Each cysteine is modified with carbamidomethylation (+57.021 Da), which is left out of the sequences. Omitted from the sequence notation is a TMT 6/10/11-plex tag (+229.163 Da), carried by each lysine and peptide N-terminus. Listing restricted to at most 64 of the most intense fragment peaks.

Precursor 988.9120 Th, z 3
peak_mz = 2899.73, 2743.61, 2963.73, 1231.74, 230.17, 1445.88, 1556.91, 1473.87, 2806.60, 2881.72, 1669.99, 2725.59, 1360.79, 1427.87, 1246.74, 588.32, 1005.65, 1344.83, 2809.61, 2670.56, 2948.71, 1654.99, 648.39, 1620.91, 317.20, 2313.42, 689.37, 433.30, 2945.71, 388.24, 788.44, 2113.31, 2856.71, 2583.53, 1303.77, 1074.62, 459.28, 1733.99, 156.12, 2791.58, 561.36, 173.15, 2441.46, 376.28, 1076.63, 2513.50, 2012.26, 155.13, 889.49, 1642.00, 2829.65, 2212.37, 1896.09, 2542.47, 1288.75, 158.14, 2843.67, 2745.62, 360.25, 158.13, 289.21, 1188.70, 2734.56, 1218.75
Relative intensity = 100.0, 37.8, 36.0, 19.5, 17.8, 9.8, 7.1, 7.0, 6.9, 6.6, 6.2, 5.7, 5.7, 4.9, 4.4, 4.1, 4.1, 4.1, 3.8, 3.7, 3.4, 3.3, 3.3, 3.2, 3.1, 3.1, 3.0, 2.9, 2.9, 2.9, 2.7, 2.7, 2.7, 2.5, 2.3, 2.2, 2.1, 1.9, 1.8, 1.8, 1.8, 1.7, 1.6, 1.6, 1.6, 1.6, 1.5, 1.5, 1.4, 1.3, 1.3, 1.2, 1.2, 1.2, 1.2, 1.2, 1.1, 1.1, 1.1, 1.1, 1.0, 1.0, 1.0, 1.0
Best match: SAAETVTKGGIM[Oxidation]LPEKSQGK - almost certain, 99%
Molecular formula: C118[13C]16H230N28[15N]4O39S | Error: +0.2 ppm | Backbone bonds with an ion: 18 of 19 | Protein match: 10 kDa heat shock protein, mitochondrial (HSPE1, P61604) | Residues: 21-40 | Organism: Homo sapiens | Neutral mass: 2963.714 Da
Fragment ions:
ion	m/z
cleaved tag	230.17
a1	289.21
b1	317.20
a2	360.25
y1	376.28
b2	388.24
y2	433.30
b3	459.28
y3	561.36
b4	588.32
y4	648.39
b5	689.37
b6	788.44
b7	889.49
y5	1005.65
a8	1218.75
y7	1231.74
b8	1246.74
b9	1303.77
y8	1344.83
b10	1360.79
y9-CH4SO	1427.87
a11	1445.88
b11	1473.87
b12-CH4SO	1556.91
b12	1620.91
y12-CH4SO	1654.99
b13-CH4SO	1669.99
b13	1733.99
b15-CH4SO	1896.09
y13-CH4SO	2012.26
y14-CH4SO	2113.31
y15-CH4SO	2212.37
y16-CH4SO	2313.42
y18-CH4SO	2513.50

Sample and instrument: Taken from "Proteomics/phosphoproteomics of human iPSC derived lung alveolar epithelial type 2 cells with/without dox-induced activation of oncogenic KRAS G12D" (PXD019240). The material is from Homo sapiens. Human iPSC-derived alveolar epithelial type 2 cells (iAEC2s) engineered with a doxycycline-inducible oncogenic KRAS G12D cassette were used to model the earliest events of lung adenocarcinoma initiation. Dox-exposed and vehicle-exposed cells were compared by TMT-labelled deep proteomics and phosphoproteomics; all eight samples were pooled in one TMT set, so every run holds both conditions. The sample: strain: iPSC line with NKX2-1 GFP and SFTPC tdTomato reporters; material: iPSC-derived alveolar epithelial type 2 cells; genotype: doxycycline-inducible KRAS G12D in AAVS1; extract: whole proteome; tmt mix: doxycycline vs vehicle. Cleavage enzyme: trypsin. MS used: Q Exactive HF-X. Where isotope peaks gave a fragment's charge, it was converted to its singly charged m/z.